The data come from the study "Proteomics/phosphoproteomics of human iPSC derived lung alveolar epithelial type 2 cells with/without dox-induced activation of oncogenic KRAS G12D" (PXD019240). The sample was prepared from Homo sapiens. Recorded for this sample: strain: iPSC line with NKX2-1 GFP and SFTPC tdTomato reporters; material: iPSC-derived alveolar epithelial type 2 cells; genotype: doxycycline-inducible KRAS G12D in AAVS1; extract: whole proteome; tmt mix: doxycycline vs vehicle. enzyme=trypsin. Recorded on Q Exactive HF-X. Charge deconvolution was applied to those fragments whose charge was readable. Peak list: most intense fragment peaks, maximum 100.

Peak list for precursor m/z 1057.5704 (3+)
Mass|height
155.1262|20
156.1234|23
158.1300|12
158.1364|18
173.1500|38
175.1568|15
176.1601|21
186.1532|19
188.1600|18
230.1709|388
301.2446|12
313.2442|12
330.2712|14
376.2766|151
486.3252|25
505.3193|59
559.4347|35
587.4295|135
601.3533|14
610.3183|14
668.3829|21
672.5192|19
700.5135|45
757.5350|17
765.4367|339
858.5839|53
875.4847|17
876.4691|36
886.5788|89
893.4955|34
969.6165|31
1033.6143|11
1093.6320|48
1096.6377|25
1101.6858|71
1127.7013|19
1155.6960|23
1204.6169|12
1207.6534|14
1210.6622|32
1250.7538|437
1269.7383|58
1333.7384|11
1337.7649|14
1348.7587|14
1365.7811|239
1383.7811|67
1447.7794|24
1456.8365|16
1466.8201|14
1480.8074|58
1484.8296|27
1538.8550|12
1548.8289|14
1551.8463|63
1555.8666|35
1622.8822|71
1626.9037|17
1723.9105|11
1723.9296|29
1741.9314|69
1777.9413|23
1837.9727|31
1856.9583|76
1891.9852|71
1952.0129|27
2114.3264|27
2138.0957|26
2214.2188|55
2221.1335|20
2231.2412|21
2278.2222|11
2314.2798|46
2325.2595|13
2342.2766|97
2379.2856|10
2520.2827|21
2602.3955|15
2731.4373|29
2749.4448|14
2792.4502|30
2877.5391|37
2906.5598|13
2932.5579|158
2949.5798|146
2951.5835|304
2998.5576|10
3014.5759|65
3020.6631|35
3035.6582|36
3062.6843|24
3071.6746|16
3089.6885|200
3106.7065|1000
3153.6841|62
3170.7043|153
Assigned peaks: y1 (376.28) | y2 (505.32) | y3 (668.38) | y4 (765.44) | y5 (893.50) | y6 (1250.75) | y7 (1365.78) | y8 (1480.81) | y9 (1551.85) | y10 (1622.88) | y11 (1723.93) | y12 (1837.97) | y13 (1952.01) | y14 (2138.10) | b1 (587.43) | b2 (700.51) | b3 (757.54) | b4 (886.58) | b5 (1033.61) | b7 (1333.74) | b8 (1447.78) | b9 (1548.83) | b14 (2278.22) | y5-H2O (875.48) | y5-NH3 (876.47) | y7-NH3 (1348.76) | y15-CH4SO (2221.13) | y18-CH4SO (2520.28) | b5-CH4SO (969.62) | b6-CH4SO (1155.70) | b7-CH4SO (1269.74) | b8-CH4SO (1383.78) | b9-CH4SO (1484.83) | b10-CH4SO (1555.87) | b11-CH4SO (1626.90) | b12-CH4SO (1741.93) | b13-CH4SO (1856.96) | b14-CH4SO (2214.22) | b15-CH4SO (2342.28) | b17-CH4SO (2602.40) | b18-CH4SO (2731.44) | a1 (559.43) | a2 (672.52) | a4 (858.58) | prec (3170.70) | DK[TMT6plex]Q internal (601.35) | tag ion (230.17)
Leading candidate: [TMT6plex]-K[TMT6plex]LGEM[Oxidation]WNNTAADDK[TMT6plex]QPYEK[TMT6plex]
Estimated probability: 0.99
PTMs: a TMT 6/10/11-plex tag on the N-terminus, a TMT 6/10/11-plex tag on K1, oxidation on M5, a TMT 6/10/11-plex tag on K14 and a TMT 6/10/11-plex tag on K19; Calculated mass: 3169.6889 Da; Precursor mass error: +0.1 ppm; Intensity explained: 53%; Bond coverage: 18 of 18; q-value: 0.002; Source protein: High mobility group protein B1 (HMGB1, P09429)